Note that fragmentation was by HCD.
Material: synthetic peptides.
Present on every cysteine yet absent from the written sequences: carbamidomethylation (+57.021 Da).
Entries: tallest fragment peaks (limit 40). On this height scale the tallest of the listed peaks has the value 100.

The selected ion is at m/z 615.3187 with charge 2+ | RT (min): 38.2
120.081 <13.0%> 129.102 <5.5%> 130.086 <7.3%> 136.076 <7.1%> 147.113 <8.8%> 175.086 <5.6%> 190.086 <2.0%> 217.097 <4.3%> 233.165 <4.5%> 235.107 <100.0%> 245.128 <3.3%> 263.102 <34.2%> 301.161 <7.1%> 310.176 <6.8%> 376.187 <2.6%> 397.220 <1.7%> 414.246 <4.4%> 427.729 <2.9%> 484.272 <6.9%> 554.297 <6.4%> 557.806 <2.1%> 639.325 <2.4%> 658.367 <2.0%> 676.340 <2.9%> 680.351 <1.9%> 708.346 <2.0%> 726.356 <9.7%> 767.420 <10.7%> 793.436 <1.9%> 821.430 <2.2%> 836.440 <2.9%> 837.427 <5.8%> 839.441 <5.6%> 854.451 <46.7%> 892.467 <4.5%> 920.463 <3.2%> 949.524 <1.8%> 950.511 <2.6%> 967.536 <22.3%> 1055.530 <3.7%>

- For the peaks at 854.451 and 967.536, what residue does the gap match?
  The separation is 113.085, consistent with leucine or isoleucine (L/I) at residue mass 113.084.

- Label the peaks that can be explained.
  147.113 [y1 +K], 310.176 [y2 +Y], 554.297 [y4 +PF], 767.420 [y6 +GR], 854.451 [y7 +S], 427.729 [y7++], 967.536 [y8 +L], 484.272 [y8++], 557.806 [y9++ +F], 263.102 [b2 +DF], 376.187 [b3 +L], 676.340 [b6 +SGR], 920.463 [b8 +PF], 129.102 [y1-H2O], 130.086 [y1-NH3], 836.440 [y7-H2O], 837.427 [y7-NH3], 949.524 [y8-H2O], 950.511 [y8-NH3], 235.107 [a2], 892.467 [a8], 245.128 [PF internal], 301.161 [SGR internal], 414.246 [LSGR internal], 120.081 [imm(F)], 136.076 [imm(Y)]

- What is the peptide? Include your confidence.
  DFLSGRPFYK
Conf.: 0.99